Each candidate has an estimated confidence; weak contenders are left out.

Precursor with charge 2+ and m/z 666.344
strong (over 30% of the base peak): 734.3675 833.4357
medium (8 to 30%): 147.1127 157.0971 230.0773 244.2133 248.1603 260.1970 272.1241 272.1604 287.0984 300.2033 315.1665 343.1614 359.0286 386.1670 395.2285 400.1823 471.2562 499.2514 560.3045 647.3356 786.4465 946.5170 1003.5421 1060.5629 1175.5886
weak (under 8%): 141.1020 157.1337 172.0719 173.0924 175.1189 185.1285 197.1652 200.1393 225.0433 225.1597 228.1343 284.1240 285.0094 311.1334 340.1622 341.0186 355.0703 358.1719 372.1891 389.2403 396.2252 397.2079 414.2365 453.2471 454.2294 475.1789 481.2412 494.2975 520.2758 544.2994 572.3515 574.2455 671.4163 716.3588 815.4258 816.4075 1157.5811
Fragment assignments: 147.1127 -> y1, 157.0971 -> b2, 172.0719 -> internal GN, 228.1343 -> internal GGI, 230.0773 -> internal DGG, 260.1970 -> y2, 272.1241 -> b3, 311.1334 -> b4-H2O, 343.1614 -> internal DGGI, 358.1719 -> a5, 386.1670 -> b5, 389.2403 -> y3, 471.2562 -> a6, 481.2412 -> b6-H2O, 499.2514 -> b6, 560.3045 -> y5, 647.3356 -> y6, 716.3588 -> y7-H2O, 734.3675 -> y7, 815.4258 -> y8-H2O, 816.4075 -> y8-NH3, 833.4357 -> y8, 946.5170 -> y9, 1003.5421 -> y10, 1060.5629 -> y11, 1157.5811 -> y12-H2O, 1175.5886 -> y12
Peptide candidates:
1. GVDGGIVSSGNELK, 0.99
Mods: none | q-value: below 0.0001 | Source protein: Glutamate-rich WD repeat-containing protein 1 (EHI_052160, C4M856) | Organism: Entamoeba histolytica | Neutral mass: 1330.673 Da | Order not shown by the fragments: G1-V2, G10-N11

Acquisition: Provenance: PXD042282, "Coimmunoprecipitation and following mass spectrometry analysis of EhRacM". Material from Entamoeba histolytica HM-1:IMSS was analysed. Conditions of this sample: strain: HM-1:IMSS; material: trophozoites; genotype: HA-EhRacM overexpression; treatment: DSP crosslinking; medium: BIS medium; extract: anti-HA co-immunoprecipitation eluate. The sample was digested using trypsin. The experiment used Orbitrap Fusion Lumos as its mass spectrometer.